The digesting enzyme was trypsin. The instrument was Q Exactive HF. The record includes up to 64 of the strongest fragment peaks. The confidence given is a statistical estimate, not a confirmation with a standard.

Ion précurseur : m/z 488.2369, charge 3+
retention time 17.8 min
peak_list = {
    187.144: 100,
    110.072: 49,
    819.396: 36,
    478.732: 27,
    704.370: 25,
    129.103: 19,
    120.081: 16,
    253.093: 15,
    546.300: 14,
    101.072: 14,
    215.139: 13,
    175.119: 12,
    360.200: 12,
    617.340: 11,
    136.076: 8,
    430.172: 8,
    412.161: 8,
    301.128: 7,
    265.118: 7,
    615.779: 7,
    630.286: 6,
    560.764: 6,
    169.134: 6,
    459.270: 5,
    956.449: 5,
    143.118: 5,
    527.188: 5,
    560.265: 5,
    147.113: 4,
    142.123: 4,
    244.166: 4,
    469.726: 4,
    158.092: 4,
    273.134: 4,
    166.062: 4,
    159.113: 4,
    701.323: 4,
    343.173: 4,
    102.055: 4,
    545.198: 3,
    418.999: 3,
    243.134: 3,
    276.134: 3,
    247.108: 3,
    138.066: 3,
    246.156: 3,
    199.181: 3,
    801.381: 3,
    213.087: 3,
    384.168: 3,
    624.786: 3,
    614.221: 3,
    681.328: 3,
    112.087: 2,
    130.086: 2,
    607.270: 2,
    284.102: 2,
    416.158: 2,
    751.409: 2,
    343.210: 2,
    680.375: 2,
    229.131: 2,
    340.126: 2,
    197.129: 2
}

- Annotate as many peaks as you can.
  a(2)	187.144
H immonium	110.072
y(8)	819.396
y(9)^2	478.732
y(7)	704.370
int(HD)	253.093
y(5)	546.300
b(2)	215.139
y(1)	175.119
y(3)	360.200
y(6)	617.340
Y immonium	136.076
int(EYH)	430.172
int(EYH-18)	412.161
int(YH)	301.128
y(11)-18^2	615.779
y(10)^2 13C	560.764
y(4)	459.270
y(9)	956.449
y(10)^2	560.265
y(9)-18^2	469.726
y(1)-17	158.092
int(YH-28)	273.134
y(3)-17	343.173
E immonium	102.055
int(EYHD)	545.198
int(LE)	243.134
y(2)	246.156
y(8)-18	801.381
y(11)^2	624.786
y(12)^2	681.328
R-17 immonium	112.087
int(YHD)	416.158
y(2)-17	229.131
int(HDS)	340.126
b(2)-18	197.129

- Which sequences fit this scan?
  TLEYHDSASVNAR, 0.99

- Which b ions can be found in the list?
  b2.

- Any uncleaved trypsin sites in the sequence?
  None were missed.

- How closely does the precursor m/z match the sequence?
  The mass error is +2.8 ppm, as the calculated m/z is 488.2355.

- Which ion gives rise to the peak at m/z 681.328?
  The ion observed at m/z 681.328 is y(12)^2. It represents the last 12 residues (LEYHDSASVNAR), charge 2+.